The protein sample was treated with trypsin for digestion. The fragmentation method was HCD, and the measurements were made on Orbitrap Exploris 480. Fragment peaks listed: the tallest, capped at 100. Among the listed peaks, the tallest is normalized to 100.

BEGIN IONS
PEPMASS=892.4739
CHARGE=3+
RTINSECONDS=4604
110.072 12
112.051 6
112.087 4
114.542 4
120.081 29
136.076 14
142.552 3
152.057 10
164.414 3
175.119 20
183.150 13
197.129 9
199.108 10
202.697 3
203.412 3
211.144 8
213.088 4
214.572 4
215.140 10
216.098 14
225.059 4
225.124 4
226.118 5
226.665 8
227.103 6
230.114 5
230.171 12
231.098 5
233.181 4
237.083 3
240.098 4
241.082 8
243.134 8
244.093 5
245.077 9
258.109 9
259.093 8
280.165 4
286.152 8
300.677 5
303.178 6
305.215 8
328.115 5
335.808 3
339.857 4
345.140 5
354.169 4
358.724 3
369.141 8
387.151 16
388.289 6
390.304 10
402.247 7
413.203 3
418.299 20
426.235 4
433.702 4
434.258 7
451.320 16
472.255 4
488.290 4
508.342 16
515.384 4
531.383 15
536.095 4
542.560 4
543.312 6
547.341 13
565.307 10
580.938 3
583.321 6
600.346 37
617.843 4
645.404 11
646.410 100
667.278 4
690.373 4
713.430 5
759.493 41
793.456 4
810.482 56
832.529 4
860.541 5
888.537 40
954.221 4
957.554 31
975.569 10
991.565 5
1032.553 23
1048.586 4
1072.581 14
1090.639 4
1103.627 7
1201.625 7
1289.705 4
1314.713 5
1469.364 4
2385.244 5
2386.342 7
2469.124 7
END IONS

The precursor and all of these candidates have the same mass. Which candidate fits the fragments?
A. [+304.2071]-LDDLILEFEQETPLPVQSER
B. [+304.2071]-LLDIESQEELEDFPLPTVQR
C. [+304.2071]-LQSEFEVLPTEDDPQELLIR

Final answer: B, [+304.2071]-LLDIESQEELEDFPLPTVQR.

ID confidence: very strong, 99%
Peak annotations: 646.410 -> b3; 810.482 -> y7; 759.493 -> b4; 888.537 -> b5; 600.346 -> y5; 957.554 -> y8; 120.081 -> Imm-F; 175.119 -> y1; 418.299 -> b1; 387.151 -> internal-QEE; 531.383 -> b2; 1072.581 -> y9; 216.098 -> internal-SQ; 183.150 -> internal-PL-CO; 215.140 -> internal-IE-CO; 199.108 -> internal-PT; 390.304 -> a1; 975.569 -> b6; 245.077 -> internal-ED; 258.109 -> internal-QE; 243.134 -> internal-IE; 241.082 -> internal-EE-H2O; 286.152 -> y2-NH3; 305.215 -> tag ion; 211.144 -> internal-PL; 259.093 -> internal-EE; 369.141 -> internal-QEE-H2O; 1201.625 -> y10; 1103.627 -> b7; 402.247 -> y3; 583.321 -> y5-NH3; 303.178 -> y2; 1314.713 -> y11; 231.098 -> internal-EE-CO; 230.114 -> internal-QE-CO; 300.677 -> y5++; 345.140 -> internal-ESQ; 713.430 -> y6; 860.541 -> a5; 426.235 -> internal-PTVQ; 793.456 -> y7-NH3; 240.098 -> internal-QE-H2O; 112.087 -> Imm-R-NH3; 225.124 -> internal-IE-H2O